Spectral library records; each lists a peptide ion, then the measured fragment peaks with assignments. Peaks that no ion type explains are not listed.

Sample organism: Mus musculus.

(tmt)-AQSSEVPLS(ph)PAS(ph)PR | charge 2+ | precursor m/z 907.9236
230.171=100% whole tag
732.374=74% b5
272.172=52% y2
831.443=45% b6
509.284=35% y5-H3PO4
175.120=23% y1
704.379=20% a5
301.208=20% b1
429.267=18% b2
273.213=14% a1
803.448=14% a6
255.146=11% y2-NH3
603.331=10% b4
341.194=10% y3-H3PO4
Match probability: 99%